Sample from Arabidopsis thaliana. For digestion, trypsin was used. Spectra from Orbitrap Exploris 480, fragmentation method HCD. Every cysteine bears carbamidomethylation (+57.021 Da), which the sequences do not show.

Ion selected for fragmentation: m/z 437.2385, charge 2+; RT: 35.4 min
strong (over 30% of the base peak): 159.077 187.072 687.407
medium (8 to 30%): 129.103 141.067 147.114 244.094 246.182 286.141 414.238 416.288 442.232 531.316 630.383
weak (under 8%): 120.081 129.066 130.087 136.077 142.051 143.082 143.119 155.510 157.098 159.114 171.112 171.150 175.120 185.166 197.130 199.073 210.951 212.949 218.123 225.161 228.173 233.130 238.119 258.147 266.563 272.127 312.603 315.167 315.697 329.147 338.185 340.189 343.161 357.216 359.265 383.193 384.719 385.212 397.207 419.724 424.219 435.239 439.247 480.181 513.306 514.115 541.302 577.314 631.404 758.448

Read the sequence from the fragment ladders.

The precursor m/z of 437.2385 at charge 2+ translates to a neutral mass of 872.462 Da.

Beginning at water plus a proton (19.018), read the y ions from the C-terminus:
y1 147.114: +128.096 = K
y2 246.182: +99.068 = V
y3 359.265: +113.083 = L/I
y4 416.288: +57.023 = G
y5 531.316: +115.028 = D
y6 630.383: +99.067 = V
y7 687.407: +57.024 = G
y8 758.448: +71.041 = A
Last y ion to MH+: 115.02 = D

b ions in order from the N-terminus, measured from a proton (1.007):
b ion 187.072: +186.065 = a gap (could be W, or A + D, or E + G, in either order)
b ion 244.094: +57.022 = G
b ion 343.161: +99.067 = V

The match is the peptide DAGVDGLVK. Its calculated mass is 872.460 Da. Note that the steps do not separate L from I.

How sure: 99%
Peak assignments: 129.066 [int AG], 129.103 [y1-18], 130.087 [y1-17], 143.119 [int GL-28], 147.114 [y1], 157.098 [int GV], 159.077 [a2], 171.112 [int GL], 187.072 [b2], 228.173 [y2-18], 244.094 [b3], 246.182 [y2], 272.127 [int GVD], 286.141 [int DGL], 315.167 [a4], 315.697 [y6^2], 329.147 [int GVDG], 343.161 [b4], 359.265 [y3], 385.212 [int VDGL], 416.288 [y4], 513.306 [y5-18], 531.316 [y5], 630.383 [y6], 687.407 [y7], 758.448 [y8]